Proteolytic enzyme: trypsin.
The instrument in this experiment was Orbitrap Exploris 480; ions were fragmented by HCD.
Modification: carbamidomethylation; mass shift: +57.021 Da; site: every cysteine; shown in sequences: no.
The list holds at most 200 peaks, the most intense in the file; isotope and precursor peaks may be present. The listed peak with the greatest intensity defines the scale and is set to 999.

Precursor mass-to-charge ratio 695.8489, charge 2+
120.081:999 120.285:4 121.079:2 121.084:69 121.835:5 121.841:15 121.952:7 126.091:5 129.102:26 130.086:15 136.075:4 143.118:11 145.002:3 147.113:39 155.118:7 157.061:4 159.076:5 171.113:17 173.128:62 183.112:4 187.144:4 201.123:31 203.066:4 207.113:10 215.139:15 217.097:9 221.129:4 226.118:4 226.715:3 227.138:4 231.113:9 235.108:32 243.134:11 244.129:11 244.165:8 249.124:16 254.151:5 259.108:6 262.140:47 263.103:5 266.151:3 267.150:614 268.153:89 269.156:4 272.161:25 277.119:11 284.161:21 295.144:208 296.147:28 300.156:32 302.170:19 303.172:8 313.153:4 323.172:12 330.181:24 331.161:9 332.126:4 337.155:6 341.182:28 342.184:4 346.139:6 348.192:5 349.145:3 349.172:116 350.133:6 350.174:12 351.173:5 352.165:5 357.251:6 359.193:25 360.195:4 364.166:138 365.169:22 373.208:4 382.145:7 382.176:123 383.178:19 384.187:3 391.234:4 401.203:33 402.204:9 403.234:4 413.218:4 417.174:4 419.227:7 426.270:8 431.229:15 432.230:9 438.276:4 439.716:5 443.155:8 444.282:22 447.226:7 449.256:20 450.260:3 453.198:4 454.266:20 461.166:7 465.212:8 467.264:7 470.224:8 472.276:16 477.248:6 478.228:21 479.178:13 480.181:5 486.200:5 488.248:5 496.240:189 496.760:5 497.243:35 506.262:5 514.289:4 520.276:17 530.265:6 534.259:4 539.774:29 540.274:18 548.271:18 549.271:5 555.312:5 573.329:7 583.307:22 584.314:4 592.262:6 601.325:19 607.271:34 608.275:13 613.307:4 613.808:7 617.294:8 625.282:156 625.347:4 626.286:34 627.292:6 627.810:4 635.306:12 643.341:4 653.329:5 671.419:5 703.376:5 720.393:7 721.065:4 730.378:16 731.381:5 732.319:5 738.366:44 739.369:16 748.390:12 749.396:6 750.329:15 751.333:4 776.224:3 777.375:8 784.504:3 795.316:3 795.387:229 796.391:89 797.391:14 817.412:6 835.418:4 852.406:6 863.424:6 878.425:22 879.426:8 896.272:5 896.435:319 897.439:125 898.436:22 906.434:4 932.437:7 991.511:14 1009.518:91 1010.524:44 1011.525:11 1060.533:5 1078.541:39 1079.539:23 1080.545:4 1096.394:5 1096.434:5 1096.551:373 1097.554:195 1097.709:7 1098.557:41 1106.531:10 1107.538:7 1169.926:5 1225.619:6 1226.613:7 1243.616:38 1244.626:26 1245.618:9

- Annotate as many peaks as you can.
  y1 +K 147.113; y2 +D 262.140; y3 +S 349.172; y4 +F 496.240; y5 +E 625.282; y6 +I 738.366; y7 +G 795.387; y8 +T 896.435; y9 +L 1009.518; y10 +S 1096.551; y11 +F 1243.616; b2 +FF 295.144; b3 +S 382.176; b6 +LTG 653.329; y1-H2O 129.102; y1-NH3 130.086; y2-H2O 244.129; y3-H2O 331.161; y4-H2O 478.228; y5-H2O 607.271; y7-H2O 777.375; y8-H2O 878.425; y8-H2O 2+ 439.716; y9-H2O 991.511; y10-H2O 1078.541; y10-H2O 2+ 539.774; y11-H2O 1225.619; y11-H2O 2+ 613.307; b3-H2O 364.166; b4-H2O 477.248; a2 267.150; internal GI-CO 143.118; internal TG 159.076; internal GI 171.113; internal SL-CO 173.128; internal SL-H2O 183.112; internal LT-CO 187.144; internal SL 201.123; internal SD 203.066; internal FS-CO 207.113; internal LT 215.139; internal FS-H2O 217.097; internal FS 235.108; internal IE 243.134; internal EF-CO 249.124; internal LTG-H2O 254.151; internal EF-H2O 259.108; internal LTG 272.161; internal EF 277.119; internal SLT-H2O 284.161; internal GIE 300.156; internal SLT 302.170; internal FSL-H2O 330.181; internal FSD-H2O 332.126; internal FSL 348.192; internal FSD 350.133; internal SLTG 359.193; internal TGIE 401.203; internal GIEF 447.226; internal EFSD 479.178; imm. F 120.081; imm. F 13C 121.084; a2 13C 268.153; a2 13C2 269.156; b2 13C 296.147; internal SLT 13C 303.172; y3 13C 350.174; internal SLTG 13C 360.195; b3-H2O 13C 365.169; b3 13C 383.178; internal TGIE 13C 402.204; internal EFSD 13C 480.181; y4 13C 497.243; y10-H2O 2+ 13C 540.274; y5-H2O 13C 608.275; y5 13C 626.286; y5 13C2 627.292; y6 13C 739.369; y7 13C 796.391; y7 13C2 797.391; y8-H2O 13C 879.426; y8 13C 897.439; y8 13C2 898.436; y9 13C 1010.524; y9 13C2 1011.525; y10-H2O 13C 1079.539; y10-H2O 13C2 1080.545; y10 13C 1097.554; y10 13C2 1098.557; y11-H2O 13C 1226.613; y11 13C 1244.626; y11 13C2 1245.618

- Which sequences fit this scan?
  FFSLTGIEFSDK
Confidence: confident

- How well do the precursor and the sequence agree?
  Calculated m/z 695.8481 implies an error of +1.2 ppm.

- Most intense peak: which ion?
  m/z 120.081 is assigned as imm. F, that is, the immonium ion of phenylalanine.

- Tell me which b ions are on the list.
  b2, b3 and b6.

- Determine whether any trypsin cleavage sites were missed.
  There are none.